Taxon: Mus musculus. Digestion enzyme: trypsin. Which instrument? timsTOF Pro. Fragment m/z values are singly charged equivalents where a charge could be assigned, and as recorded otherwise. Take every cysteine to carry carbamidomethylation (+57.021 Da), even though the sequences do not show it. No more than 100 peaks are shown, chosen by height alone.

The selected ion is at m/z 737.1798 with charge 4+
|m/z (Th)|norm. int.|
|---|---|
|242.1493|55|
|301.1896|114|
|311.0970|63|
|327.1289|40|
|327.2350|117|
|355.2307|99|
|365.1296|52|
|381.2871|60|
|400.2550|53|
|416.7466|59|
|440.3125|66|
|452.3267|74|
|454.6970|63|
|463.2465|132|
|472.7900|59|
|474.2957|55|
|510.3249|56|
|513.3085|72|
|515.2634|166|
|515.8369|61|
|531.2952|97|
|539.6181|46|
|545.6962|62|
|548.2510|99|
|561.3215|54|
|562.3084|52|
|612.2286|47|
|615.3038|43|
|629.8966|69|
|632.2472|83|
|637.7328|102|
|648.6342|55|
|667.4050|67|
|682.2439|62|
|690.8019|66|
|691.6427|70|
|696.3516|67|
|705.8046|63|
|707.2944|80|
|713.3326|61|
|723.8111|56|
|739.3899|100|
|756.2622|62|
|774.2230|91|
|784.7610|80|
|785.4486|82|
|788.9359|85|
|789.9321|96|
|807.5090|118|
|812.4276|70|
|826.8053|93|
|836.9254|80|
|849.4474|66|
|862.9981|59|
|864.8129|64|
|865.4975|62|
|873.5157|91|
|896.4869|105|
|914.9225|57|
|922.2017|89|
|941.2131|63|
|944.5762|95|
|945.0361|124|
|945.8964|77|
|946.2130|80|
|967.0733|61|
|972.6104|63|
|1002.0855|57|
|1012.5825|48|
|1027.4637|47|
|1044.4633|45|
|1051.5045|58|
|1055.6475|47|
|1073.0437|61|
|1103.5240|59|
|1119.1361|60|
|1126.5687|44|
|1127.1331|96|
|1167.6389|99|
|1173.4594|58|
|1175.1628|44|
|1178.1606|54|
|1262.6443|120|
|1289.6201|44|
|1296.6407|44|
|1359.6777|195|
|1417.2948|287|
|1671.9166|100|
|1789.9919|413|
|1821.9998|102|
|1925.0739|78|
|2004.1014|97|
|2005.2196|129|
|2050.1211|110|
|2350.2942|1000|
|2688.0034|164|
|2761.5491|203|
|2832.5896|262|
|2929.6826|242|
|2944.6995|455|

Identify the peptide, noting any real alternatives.
LAGLLKPGGHLVTLVTLRFQHYMVGPK
Confidence in the match: 99%

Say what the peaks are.
242.1493: b3; 301.1896: y3; 355.2307: b4; 400.2550: y4; 452.3267: internal-LLKP; 472.7900: b10^2; 531.2952: y5; 807.5090: b9; 826.8053: y22^3; 944.5762: b10; 945.0361: y16^2; 1127.1331: y20^2; 1262.6443: y10; 1671.9166: y14-NH3; 1789.9919: y15; 2350.2942: y21; 2761.5491: y25; 2832.5896: y26

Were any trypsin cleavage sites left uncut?
The number of missed sites is 1: after R18.